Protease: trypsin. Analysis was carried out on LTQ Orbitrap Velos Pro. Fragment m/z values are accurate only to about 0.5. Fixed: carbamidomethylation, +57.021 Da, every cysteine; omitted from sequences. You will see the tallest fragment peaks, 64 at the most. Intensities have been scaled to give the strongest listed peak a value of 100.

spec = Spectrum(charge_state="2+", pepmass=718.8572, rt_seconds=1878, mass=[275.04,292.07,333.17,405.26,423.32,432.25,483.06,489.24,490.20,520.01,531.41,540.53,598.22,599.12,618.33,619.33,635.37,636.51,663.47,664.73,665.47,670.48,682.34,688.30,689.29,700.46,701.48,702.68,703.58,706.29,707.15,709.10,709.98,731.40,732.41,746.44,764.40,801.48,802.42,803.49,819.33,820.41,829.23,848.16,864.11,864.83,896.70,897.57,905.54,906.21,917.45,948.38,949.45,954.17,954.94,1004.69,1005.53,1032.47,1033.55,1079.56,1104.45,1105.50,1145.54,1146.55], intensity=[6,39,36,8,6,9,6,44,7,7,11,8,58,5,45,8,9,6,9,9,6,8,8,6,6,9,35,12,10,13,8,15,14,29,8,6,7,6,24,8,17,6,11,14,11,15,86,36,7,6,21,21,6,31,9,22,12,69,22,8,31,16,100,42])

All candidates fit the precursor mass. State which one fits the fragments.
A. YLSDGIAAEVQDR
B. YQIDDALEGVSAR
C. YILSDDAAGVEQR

The answer is YQIDDALEGVSAR, option B. Matched b and y ions by option: 0 for A, 18 for B and 6 for C.

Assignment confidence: very strong, 99%
Ions assigned: 275.04 is b2-NH3; 292.07 is b2; 333.17 is y3; 405.26 is b3; 432.25 is y4; 489.24 is y5; 490.20 is y5 isotope; 618.33 is y6; 619.33 is y6 isotope; 635.37 is b5; 688.30 is b6-H2O; 689.29 is b6-NH3; 706.29 is b6; 707.15 is b6 isotope; 731.40 is y7; 732.41 is y7 isotope; 801.48 is b7-H2O; 802.42 is y8; 803.49 is y8 isotope; 819.33 is b7; 820.41 is b7 isotope; 917.45 is y9; 948.38 is b8; 949.45 is b8 isotope; 1032.47 is y10; 1033.55 is y10 isotope; 1104.45 is b10; 1105.50 is b10 isotope; 1145.54 is y11; 1146.55 is y11 isotope